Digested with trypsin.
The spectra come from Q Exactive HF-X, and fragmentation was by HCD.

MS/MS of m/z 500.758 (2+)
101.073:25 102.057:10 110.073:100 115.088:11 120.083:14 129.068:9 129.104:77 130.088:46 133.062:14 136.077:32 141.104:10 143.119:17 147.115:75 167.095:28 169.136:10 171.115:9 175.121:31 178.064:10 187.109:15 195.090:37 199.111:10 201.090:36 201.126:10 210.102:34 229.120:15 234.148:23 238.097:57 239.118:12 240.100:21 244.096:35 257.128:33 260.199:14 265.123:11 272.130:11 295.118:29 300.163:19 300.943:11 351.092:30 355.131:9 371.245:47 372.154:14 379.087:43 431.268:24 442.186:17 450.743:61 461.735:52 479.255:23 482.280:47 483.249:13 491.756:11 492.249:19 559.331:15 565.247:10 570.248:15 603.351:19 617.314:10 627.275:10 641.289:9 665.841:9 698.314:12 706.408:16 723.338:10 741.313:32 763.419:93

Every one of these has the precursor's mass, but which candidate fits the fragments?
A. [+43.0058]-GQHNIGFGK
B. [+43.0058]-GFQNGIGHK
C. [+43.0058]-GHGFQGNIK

Best fit: C

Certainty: 85%
Fragment annotation: imm. Q at 101.073; imm. H at 110.073; imm. F at 120.083; y1-H2O at 129.104; y1-NH3 at 130.088; y1 at 147.115; a2 at 210.102; b2 at 238.097; y2 at 260.199; b3 at 295.118; y4 at 431.268; b4 at 442.186; y8^2 at 450.743; prec-H2O^2 at 491.756; prec-NH3^2 at 492.249; y5 at 559.331; b5 at 570.248; b6 at 627.275; y6 at 706.408; b7 at 741.313; y7 at 763.419